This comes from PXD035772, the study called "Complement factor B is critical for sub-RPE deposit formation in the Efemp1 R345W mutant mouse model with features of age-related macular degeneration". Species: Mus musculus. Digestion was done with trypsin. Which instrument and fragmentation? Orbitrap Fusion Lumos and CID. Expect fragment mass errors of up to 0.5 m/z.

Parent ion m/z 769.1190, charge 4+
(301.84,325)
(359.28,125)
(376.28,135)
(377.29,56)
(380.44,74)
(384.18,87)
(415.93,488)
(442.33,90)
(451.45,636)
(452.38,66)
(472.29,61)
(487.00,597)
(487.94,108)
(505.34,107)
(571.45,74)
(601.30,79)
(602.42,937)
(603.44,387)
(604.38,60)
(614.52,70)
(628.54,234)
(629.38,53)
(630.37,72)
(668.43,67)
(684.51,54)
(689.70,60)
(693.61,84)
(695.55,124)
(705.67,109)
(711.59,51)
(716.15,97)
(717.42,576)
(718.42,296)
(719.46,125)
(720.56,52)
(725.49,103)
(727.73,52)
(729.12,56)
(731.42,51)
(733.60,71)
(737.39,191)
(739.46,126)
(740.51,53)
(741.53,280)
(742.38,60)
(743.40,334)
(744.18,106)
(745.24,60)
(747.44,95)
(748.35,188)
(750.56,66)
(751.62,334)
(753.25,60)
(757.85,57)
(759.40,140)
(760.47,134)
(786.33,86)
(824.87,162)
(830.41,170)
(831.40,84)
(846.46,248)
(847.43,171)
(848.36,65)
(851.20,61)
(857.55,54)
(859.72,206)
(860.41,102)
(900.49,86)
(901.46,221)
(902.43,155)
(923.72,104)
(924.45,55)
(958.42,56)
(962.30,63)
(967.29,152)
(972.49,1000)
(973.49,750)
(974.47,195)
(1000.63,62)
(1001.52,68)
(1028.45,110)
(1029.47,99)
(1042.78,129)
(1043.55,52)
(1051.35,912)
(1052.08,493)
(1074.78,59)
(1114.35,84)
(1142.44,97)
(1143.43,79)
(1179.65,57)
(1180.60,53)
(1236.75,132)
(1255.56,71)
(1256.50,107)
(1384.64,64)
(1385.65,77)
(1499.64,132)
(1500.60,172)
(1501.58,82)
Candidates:
1) [TMT6plex]-EEAAEAAAPASQN[Deamidated]GDDLENLEDPEK[TMT6plex] selected as M+1 - leaning
2) [TMT6plex]-EEAAEAAAPASQNGDDLEN[Deamidated]LEDPEK[TMT6plex] selected as M+1 - doubtful
Source protein: C->U-editing enzyme APOBEC-2 (Apobec2, Q9WV35); Measured neutral mass: 3072.447 Da (M+1 peak)
Fragment ions, assuming the first: 301.84: y(3)++; 376.28: y(1); 415.93: b(6)++; 451.45: b(7)++; 487.00: b(8)++; 505.34: y(2); 602.42: y(3); 603.44: y(3) isotope; 630.37: b(4); 716.15: y(10)++; 717.42: y(4); 718.42: y(4) isotope; 731.42: a(5); 759.40: b(5); 830.41: b(6); 831.40: b(6) isotope; 846.46: y(5); 847.43: y(5) isotope; 859.72: y(13)++; 901.46: b(7); 902.43: b(7) isotope; 923.72: y(14)++; 967.29: y(15)++; 972.49: b(8); 973.49: b(8) isotope; 1000.63: b(18)++; 1051.35: y(17)++; 1114.35: b(20)++